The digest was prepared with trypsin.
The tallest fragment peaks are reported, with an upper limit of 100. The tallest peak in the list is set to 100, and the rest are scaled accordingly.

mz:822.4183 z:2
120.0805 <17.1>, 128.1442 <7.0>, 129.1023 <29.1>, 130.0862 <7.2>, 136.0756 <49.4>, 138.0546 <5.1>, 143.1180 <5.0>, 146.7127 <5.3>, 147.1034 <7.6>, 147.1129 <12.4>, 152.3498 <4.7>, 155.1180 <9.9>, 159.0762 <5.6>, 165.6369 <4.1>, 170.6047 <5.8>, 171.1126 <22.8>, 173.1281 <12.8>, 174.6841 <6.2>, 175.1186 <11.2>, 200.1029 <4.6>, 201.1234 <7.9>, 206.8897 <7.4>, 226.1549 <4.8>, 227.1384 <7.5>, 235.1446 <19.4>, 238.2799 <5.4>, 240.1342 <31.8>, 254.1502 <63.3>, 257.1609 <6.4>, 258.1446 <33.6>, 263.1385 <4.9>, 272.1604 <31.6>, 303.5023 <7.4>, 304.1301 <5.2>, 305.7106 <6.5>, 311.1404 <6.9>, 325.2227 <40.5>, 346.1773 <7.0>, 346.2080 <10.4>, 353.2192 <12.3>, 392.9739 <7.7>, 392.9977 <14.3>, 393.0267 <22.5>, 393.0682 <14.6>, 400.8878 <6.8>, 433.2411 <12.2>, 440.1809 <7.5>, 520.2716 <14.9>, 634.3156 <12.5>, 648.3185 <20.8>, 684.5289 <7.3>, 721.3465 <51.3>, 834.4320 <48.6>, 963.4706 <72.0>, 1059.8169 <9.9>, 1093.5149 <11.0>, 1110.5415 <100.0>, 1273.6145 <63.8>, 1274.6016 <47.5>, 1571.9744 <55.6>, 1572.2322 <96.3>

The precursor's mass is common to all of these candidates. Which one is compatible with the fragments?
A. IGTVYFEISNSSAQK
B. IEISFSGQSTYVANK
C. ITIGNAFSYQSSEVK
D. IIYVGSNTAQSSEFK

The answer is A. b and y ions matched: 12 for A, 1 for B, 1 for C and 1 for D.

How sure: confident
What each peak is:
  1110.5415 y10
  963.4706 y9
  1273.6145 y11
  254.1502 b3-H2O
  721.3465 y7
  136.0756 immonium Y
  834.4320 y8
  258.1446 y2-NH3
  272.1604 b3
  129.1023 y1-H2O
  171.1126 b2
  235.1446 int VY-CO
  120.0805 immonium F
  520.2716 y5
  173.1281 int TV-CO
  634.3156 y6
  147.1129 y1
  353.2192 b4-H2O
  433.2411 y4
  1093.5149 y10-NH3
  346.2080 y3
  201.1234 int TV
  440.1809 int YFE
  130.0862 y1-NH3
  311.1404 int YF
  257.1609 y2-H2O
  159.0762 int GT
  143.1180 a2
  263.1385 int VY
  200.1029 int AQ